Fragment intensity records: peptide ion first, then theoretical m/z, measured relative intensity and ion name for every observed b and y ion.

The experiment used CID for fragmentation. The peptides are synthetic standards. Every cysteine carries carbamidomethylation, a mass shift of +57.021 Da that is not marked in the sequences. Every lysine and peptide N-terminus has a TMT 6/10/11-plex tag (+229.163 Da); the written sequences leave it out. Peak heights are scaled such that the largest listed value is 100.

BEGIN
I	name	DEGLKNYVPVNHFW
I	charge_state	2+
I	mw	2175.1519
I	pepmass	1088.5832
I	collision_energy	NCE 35
# Product m/z  I  Ion
345.1971  5  b(1)
474.2397  3  b(2)
489.2245  4  y(3)
531.2612  1  b(3)
603.2674  5  y(4)
639.8583  6  b(7)^2
644.3453  3  b(4)
689.3926  19  b(8)^2
737.9189  2  b(9)^2
787.4531  6  b(10)^2
799.3886  48  y(6)
844.4746  25  b(11)^2
851.9670  1  y(12)^2
898.4570  20  y(7)
913.0041  73  b(12)^2
916.4883  8  y(13)^2
986.5383  33  b(13)^2
1001.6031  10  b(5)
1061.5204  3  y(8)
1115.6461  7  b(6)
1175.5632  3  y(9)
1278.7095  26  b(7)
1377.7778  100  b(8)
1474.8306  2  b(9)
1532.8212  2  y(10)
1573.8990  11  b(10)
1687.9419  10  b(11)
1702.9266  3  y(12)
1831.9692  3  y(13)
END

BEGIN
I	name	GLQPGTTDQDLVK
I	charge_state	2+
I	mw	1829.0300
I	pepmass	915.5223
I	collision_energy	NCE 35
# Product m/z  I  Ion
287.1917  8  b(1)
376.2757  24  y(1)
400.2757  19  b(2)
475.3441  8  y(2)
528.3343  69  b(3)
588.4282  52  y(3)
625.3871  1  b(4)
651.8588  5  y(10)^2
682.4086  4  b(5)
703.4551  6  y(4)
715.8881  4  y(11)^2
783.4562  6  b(6)
831.5137  39  y(5)
884.5039  9  b(7)
946.5406  7  y(6)
999.5308  46  b(8)
1047.5884  9  y(7)
1127.5895  5  b(9)
1148.6360  5  y(8)
1205.6575  7  y(9)
1242.6163  56  b(10)
1302.7102  100  y(10)
1355.7004  10  b(11)
1430.7688  3  y(11)
1454.7688  22  b(12)
1543.8529  2  y(12)
END

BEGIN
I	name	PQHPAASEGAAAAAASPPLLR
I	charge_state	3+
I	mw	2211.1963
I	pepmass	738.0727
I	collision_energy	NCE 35
# Product m/z  I  Ion
524.2747  1  b(8)^2
552.7854  3  b(9)^2
583.3380  1  y(13)^2
588.3040  13  b(10)^2
592.3405  2  b(3)
595.3926  55  y(5)
623.8225  29  b(11)^2
659.3411  47  b(12)^2
682.4246  24  y(6)
689.3932  1  b(4)
694.8596  78  b(13)^2
726.8939  2  y(16)^2
730.3782  5  b(14)^2
753.4617  19  y(7)
765.8967  47  b(15)^2
809.4128  100  b(16)^2
810.9388  29  y(18)^2
824.4988  12  y(8)
831.4675  2  b(6)
895.5359  8  y(9)
963.0076  2  b(19)^2
966.5731  4  y(10)
1019.5496  5  b(20)^2
1037.6102  2  y(11)
END